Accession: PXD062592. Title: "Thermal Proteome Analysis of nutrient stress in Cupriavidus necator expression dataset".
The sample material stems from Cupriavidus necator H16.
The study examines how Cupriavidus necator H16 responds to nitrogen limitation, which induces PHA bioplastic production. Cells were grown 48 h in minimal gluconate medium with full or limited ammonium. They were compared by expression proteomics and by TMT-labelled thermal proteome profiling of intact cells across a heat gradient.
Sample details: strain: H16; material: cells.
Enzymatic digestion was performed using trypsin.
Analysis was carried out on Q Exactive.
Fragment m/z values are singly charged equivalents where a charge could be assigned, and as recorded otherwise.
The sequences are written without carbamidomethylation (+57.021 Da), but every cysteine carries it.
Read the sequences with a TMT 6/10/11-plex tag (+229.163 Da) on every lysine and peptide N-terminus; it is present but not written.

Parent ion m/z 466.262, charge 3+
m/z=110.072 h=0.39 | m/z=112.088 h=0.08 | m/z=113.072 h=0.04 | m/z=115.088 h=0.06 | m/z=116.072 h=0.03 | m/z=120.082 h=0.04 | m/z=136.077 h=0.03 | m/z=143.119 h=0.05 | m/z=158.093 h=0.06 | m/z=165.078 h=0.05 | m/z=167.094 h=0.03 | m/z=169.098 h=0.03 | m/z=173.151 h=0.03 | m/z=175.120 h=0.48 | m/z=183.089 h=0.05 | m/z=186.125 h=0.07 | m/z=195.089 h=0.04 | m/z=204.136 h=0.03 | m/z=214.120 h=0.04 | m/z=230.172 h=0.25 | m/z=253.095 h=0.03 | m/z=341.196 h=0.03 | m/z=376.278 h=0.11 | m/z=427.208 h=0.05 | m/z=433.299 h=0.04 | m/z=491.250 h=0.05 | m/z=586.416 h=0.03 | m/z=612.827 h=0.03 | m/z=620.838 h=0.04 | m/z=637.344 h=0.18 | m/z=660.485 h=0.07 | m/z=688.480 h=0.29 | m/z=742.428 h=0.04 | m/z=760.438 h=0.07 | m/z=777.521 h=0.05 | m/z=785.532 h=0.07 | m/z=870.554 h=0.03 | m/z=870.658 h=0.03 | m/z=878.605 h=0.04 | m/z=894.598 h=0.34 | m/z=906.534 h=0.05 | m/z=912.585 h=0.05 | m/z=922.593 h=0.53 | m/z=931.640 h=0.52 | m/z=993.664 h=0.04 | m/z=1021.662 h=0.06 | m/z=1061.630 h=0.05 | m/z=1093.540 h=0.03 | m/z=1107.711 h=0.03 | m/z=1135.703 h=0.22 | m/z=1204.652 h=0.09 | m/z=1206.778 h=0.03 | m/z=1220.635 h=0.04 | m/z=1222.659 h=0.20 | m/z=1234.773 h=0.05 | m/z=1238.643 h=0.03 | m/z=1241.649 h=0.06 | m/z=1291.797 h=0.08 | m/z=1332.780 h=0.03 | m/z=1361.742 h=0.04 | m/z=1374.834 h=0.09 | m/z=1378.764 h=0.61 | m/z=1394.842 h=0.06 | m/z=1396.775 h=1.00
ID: M[+15.9949]NLRPLHDR
Assignment confidence: fairly high, 85%
Other possibilities: something unlisted, very low, 15%
Theoretical neutral mass: 1395.7608 Da | Explained intensity: 40% | Neutral mass: 1395.764 Da | Residues the ladder does not order: M1-N2, L3-R4, P5-L6, H7-D8
Peak identities: 110.072 imm. H, 112.088 imm. R-NH3, 158.093 y1-NH3, 175.120 y1, 230.172 cleaved tag, 427.208 y3, 491.250 b2, 637.344 y5, 742.428 b4-H2O, 760.438 b4, 906.534 y7, 1204.652 b8-H2O, 1222.659 b8, 1396.775 precursor